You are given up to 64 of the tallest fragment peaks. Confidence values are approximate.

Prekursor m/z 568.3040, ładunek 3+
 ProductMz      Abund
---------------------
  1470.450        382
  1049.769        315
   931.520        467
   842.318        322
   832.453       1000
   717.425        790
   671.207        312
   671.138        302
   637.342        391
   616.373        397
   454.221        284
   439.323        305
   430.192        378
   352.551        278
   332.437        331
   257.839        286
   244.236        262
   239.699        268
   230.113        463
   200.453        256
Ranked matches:
#1 TQSINDLVDTALREK | 0.90
PTMs: none | Calculated monoisotopic mass: 1701.8897 Da | Share of listed intensity explained: 50% | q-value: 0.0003 | From protein: Ferritin (ftn, Q8KBP5) | Location: 98-112 | Protein's organism: Chlorobaculum tepidum | Cleavage: one end was not made by the enzyme | Residues the ladder does not order: T1-Q2, S3-I4, N5-L7, A11-K15
Ions assigned:
ion	m/z
b2	230.113
int(SIND)	430.192
y5	616.373
y11++	637.342
y6	717.425
y7	832.453
y8	931.520

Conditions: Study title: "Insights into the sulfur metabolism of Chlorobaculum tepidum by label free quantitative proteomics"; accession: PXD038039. Sample species: Chlorobaculum tepidum TLS. The sample: material: whole cell lysate; time: 40 hours post incubation. Digestion enzyme: trypsin. Fragmentation = HCD.